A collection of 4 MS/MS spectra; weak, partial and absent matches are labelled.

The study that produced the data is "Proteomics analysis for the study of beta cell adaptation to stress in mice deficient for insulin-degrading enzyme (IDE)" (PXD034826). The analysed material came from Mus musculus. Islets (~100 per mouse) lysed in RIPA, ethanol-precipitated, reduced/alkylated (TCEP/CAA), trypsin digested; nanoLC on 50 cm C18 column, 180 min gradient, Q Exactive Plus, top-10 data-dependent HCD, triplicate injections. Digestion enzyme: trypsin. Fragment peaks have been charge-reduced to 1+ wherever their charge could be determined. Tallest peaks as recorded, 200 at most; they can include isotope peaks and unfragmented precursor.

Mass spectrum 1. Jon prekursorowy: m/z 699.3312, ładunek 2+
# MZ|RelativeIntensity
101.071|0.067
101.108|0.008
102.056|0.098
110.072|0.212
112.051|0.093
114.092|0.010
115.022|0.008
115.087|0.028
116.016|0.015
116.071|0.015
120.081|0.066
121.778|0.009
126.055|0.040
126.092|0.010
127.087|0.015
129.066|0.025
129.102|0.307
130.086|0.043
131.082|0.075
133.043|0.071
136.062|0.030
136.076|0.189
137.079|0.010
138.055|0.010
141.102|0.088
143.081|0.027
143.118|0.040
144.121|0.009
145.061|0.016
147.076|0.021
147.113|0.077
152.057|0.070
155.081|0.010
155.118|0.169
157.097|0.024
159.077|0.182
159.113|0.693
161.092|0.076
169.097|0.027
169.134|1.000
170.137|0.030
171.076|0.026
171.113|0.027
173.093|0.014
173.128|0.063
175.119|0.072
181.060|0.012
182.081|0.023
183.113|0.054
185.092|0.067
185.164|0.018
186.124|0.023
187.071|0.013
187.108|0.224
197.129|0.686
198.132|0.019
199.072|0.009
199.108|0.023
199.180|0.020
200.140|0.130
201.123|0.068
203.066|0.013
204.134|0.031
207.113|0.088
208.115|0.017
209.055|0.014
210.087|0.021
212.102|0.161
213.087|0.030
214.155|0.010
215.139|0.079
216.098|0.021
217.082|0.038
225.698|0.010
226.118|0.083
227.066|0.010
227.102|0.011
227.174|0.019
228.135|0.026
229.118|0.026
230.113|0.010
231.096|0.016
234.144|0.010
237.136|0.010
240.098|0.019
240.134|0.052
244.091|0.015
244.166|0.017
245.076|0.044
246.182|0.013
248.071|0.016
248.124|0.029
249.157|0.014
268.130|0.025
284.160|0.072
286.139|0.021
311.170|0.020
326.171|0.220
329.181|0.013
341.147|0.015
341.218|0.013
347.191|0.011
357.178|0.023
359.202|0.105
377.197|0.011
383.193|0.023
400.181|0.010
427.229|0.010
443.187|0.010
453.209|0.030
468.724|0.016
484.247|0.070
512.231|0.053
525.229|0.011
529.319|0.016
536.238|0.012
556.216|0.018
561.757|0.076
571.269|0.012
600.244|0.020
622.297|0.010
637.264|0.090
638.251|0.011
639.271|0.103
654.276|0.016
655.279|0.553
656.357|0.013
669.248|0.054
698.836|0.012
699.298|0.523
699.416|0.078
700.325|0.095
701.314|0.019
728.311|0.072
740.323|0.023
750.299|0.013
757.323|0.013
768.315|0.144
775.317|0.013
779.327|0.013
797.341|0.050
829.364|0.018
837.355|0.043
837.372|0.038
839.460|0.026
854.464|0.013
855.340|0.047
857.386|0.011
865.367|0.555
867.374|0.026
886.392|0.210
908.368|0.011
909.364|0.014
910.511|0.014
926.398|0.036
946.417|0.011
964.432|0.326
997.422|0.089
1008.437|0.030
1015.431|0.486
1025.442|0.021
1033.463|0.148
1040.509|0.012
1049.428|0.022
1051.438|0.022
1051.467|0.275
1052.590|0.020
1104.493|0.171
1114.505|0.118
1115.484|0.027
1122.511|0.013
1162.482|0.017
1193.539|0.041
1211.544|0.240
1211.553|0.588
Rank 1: SVPVEGESEHVSAA, probability 99%
Labelled peaks: 102.056: imm(E), 110.072: imm(H), 143.081: y_2-H2O, 159.113: a_2, 161.092: y_2, 169.097: b_2-H2O, 187.108: b_2, 230.113: y_3-H2O, 248.124: y_3, 268.130: int. VEG-H2O, 284.160: b_3, 286.139: int. VEG, 326.171: int. PVE, 329.181: y_4-H2O, 347.191: y_4, 383.193: int. PVEG, 453.209: int. SEHV, 484.247: y_5, 829.364: y_8, 886.392: y_9, 997.422: y_10-H2O, 1015.431: y_10, 1033.463: b_10-H2O, 1051.467: b_10, 1114.505: y_11, 1193.539: y_12-H2O, 1211.553: y_12

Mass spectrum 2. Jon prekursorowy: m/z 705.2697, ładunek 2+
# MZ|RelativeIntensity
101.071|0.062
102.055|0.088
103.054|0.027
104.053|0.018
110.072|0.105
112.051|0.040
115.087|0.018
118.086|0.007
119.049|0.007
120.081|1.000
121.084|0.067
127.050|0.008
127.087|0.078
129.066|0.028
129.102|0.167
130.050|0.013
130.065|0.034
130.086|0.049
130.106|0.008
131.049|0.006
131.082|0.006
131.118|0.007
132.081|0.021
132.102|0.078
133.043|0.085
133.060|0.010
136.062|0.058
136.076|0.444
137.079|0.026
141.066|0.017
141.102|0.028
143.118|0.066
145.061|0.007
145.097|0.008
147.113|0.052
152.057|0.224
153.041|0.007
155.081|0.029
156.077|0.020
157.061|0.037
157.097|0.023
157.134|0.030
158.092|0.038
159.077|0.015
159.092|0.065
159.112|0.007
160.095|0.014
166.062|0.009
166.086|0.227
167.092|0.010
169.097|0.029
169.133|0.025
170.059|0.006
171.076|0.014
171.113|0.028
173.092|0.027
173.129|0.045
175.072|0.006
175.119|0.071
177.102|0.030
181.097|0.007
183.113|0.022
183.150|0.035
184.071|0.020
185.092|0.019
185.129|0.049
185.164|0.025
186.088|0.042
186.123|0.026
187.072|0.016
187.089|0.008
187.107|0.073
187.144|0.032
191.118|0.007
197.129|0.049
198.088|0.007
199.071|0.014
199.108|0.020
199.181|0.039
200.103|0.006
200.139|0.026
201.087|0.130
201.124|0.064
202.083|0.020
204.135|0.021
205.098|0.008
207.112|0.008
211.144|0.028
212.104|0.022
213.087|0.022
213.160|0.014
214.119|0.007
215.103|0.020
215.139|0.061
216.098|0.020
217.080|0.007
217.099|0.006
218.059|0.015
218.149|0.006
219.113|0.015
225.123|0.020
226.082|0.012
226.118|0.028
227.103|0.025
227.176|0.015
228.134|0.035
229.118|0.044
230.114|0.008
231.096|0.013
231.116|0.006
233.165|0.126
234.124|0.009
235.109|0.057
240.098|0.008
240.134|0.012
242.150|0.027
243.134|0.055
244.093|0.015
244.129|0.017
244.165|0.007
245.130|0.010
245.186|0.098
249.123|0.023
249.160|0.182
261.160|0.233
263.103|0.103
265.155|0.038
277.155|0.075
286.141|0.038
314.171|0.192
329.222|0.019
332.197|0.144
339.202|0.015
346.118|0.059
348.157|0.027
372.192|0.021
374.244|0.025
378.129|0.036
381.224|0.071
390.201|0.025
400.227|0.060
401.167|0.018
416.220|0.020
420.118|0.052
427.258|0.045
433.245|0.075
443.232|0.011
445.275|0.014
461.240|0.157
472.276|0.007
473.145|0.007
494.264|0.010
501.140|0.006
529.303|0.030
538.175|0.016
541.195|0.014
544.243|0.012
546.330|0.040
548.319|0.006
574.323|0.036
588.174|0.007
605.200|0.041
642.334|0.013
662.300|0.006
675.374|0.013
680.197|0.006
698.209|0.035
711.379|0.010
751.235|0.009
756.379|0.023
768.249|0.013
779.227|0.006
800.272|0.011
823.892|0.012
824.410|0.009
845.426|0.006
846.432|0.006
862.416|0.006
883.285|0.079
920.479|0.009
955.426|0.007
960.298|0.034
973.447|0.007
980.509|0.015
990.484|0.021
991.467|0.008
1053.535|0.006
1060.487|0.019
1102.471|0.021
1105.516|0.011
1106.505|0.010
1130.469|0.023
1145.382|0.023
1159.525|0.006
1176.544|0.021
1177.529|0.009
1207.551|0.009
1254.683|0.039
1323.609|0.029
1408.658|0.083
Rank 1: NAC[Carbamidomethyl]GSDYDFDVF, probability 70%
Labelled peaks: 120.081: imm(F), 121.084: imm(F) isotope, 133.043: imm(C(cam)), 136.076: imm(Y), 137.079: imm(Y) isotope, 158.092: a_2, 166.086: y_1, 186.088: b_2, 187.089: b_2 isotope, 265.155: y_2, 346.118: b_3, 378.129: int. DFD, 420.118: int. C[Carbamidomethyl]GSD, 473.145: b_5-NH3, 541.195: int. DYDF, 588.174: b_6-NH3, 605.200: b_6, 751.235: b_7-NH3, 883.285: b_8, 1145.382: b_10

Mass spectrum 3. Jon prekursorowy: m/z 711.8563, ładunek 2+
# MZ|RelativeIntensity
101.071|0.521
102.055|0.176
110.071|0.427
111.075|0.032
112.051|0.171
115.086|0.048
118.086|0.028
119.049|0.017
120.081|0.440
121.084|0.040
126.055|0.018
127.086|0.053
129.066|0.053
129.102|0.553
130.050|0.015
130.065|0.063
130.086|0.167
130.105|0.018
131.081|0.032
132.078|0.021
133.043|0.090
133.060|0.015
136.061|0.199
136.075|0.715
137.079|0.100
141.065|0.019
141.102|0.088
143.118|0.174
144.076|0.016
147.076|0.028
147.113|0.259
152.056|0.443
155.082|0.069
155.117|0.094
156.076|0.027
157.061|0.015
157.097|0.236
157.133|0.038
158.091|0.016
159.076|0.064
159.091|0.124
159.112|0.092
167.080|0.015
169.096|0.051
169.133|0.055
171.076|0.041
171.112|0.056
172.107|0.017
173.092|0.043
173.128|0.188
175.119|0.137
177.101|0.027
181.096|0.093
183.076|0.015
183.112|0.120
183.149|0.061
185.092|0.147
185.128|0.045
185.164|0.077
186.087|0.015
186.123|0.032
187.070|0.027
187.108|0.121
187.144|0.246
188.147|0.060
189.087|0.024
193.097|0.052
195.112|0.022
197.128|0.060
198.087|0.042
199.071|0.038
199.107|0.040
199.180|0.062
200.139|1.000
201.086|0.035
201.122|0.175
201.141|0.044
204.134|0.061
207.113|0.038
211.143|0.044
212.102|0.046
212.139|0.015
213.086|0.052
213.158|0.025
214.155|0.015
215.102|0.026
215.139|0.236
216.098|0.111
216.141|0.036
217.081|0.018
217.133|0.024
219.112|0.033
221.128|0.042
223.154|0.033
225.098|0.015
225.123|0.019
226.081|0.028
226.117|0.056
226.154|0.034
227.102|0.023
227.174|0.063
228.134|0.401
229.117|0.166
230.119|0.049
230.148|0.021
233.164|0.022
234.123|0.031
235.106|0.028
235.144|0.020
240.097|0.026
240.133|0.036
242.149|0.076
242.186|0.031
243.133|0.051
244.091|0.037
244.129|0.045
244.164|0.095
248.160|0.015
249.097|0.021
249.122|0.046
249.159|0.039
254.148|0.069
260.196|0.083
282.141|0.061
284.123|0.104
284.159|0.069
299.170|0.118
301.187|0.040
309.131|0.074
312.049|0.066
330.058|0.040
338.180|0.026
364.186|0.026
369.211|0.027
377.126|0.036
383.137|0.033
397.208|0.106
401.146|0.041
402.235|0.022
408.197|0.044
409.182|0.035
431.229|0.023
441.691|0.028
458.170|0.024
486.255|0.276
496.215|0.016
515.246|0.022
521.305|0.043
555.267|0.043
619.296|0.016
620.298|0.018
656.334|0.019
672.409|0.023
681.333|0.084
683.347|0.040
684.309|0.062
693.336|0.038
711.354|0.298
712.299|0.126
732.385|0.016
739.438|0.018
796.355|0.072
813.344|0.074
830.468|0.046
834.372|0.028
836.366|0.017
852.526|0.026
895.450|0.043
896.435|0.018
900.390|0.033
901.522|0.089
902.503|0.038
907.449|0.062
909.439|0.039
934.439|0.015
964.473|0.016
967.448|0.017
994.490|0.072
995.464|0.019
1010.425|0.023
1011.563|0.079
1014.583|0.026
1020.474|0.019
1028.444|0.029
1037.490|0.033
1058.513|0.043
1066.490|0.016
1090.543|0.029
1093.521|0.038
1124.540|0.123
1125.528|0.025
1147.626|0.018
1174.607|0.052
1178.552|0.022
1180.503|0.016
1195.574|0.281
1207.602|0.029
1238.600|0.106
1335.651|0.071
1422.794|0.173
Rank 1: [Carbamidomethyl]-AVASQLDC[Carbamidomethyl]NFLK, probability 85%
Labelled peaks: 101.071: a_1, 120.081: imm(F), 121.084: imm(F) isotope, 129.066: b_1, 129.102: y_1-H2O, 130.086: y_1-NH3, 133.043: imm(C(cam)), 147.113: y_1, 200.139: a_2, 201.141: a_2 isotope, 228.134: b_2, 242.186: y_2-H2O, 260.196: y_2, 299.170: b_3, 521.305: y_4, 681.333: y_5, 909.439: y_7, 1020.474: y_8-NH3, 1124.540: y_9, 1178.552: y_10-NH3, 1195.574: y_10

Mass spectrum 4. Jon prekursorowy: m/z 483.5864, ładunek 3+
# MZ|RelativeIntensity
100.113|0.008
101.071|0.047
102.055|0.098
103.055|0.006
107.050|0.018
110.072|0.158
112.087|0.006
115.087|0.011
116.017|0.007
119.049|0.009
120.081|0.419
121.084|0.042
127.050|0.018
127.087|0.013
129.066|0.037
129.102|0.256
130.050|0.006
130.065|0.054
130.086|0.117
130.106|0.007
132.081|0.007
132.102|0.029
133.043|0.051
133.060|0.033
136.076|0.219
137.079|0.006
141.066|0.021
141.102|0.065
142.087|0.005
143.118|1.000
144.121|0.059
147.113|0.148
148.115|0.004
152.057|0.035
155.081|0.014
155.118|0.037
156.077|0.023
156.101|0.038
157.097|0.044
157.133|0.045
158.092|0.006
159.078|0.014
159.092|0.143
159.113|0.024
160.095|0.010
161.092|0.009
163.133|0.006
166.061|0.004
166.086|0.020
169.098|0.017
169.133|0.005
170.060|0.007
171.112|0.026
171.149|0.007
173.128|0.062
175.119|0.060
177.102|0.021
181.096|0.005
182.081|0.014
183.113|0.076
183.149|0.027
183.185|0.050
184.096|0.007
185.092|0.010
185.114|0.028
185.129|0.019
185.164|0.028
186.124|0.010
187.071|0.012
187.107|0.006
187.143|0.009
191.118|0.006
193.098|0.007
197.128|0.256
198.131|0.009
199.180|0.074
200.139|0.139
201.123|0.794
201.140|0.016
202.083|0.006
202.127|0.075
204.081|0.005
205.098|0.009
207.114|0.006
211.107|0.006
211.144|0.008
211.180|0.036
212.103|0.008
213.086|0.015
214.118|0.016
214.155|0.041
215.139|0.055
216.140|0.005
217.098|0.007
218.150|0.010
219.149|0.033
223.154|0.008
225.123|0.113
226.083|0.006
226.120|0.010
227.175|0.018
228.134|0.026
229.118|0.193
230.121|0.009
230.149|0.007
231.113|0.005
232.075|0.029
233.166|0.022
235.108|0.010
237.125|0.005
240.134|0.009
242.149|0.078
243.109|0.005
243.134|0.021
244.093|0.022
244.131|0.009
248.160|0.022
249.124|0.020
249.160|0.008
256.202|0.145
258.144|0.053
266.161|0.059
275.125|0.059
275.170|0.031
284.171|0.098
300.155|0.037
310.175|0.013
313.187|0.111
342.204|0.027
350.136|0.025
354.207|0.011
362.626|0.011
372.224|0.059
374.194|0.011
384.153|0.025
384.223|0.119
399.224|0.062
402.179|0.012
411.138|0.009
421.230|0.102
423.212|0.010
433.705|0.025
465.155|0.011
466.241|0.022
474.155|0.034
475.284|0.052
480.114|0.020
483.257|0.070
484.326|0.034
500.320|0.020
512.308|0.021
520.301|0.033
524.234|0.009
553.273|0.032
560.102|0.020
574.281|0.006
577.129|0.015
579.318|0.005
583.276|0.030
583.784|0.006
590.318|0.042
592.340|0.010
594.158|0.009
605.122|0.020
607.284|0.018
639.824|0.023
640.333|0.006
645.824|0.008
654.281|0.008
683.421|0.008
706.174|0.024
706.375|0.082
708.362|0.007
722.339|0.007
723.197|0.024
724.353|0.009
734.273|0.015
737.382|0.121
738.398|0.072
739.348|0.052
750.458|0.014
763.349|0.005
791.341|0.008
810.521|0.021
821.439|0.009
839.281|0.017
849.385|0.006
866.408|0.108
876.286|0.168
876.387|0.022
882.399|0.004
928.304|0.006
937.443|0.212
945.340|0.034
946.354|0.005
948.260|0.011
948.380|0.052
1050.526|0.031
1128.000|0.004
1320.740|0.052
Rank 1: [Carbamidomethyl]-ILDIAC[Carbamidomethyl]WVHHK, probability 90%
Labelled peaks: 110.072: imm(H), 129.102: y_1-H2O, 130.086: y_1-NH3, 133.043: imm(C(cam)), 143.118: a_1, 144.121: a_1 isotope, 147.113: y_1, 148.115: y_1 isotope, 159.092: imm(W), 160.095: imm(W) isotope, 171.112: b_1, 256.202: a_2, 266.161: y_2-H2O, 284.171: y_2, 300.155: int. DIA, 342.204: int. LDI, 374.194: int. VHH, 399.224: b_3, 421.230: y_3, 423.212: int. WVH, 433.705: y_6++, 512.308: b_4, 520.301: y_4, 583.276: y_9++, 639.824: y_10++, 706.375: y_5, 849.385: y_6-NH3, 866.408: y_6, 937.443: y_7, 1050.526: y_8